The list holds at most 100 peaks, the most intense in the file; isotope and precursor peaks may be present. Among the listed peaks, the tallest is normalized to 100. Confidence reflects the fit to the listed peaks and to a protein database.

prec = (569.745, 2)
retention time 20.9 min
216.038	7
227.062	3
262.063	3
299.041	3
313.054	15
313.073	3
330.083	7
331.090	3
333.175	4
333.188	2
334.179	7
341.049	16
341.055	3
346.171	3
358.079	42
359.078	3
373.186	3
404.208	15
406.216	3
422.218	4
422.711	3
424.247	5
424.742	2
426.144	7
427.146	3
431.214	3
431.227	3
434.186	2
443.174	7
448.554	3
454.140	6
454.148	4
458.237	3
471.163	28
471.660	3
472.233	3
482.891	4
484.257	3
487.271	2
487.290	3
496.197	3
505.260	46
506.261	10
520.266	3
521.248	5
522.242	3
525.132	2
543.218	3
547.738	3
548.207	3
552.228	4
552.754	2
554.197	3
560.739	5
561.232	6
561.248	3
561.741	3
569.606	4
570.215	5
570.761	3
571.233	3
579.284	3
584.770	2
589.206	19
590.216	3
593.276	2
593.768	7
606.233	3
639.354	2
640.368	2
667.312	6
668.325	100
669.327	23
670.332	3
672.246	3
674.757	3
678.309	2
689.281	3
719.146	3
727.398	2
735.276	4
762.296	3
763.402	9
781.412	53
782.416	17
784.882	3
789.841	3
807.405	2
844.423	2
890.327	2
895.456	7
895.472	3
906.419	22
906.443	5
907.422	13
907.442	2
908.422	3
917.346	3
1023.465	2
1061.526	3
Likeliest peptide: Y[Phospho]NLYTAEGK, 0.99
Molecular formula: C48H72N11O19P
Theoretical neutral mass: 1137.4744 Da
Matched intensity: 56%
Backbone bonds with an ion: 6 of 8
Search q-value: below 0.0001
Species: Homo sapiens
Neutral mass: 1137.475 Da
Order not shown by the fragments: E7-K9
Ion assignments: 216.038: a1, 330.083: a2, 331.090: a2 M+1, 333.175: y3, 341.055: b2-NH3, 358.079: b2, 404.208: y4, 443.174: a3, 454.140: b3-NH3, 471.163: b3, 505.260: y5, 506.261: y5 M+1, 560.739: precursor-H2O^2, 561.232: precursor-NH3^2, 668.325: y6, 669.327: y6 M+1, 670.332: y6 M+2, 735.276: b5, 763.402: y7-H2O, 781.412: y7, 782.416: y7 M+1, 895.456: y8, 917.346: b7-H2O

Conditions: This one is from Homo sapiens. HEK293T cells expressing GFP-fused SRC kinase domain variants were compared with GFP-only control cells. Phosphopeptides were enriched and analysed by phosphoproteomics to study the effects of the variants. Recorded for this sample: strain: HEK293T; material: cell lysate; extract: TiO2 phosphopeptide enrichment. Digested with trypsin.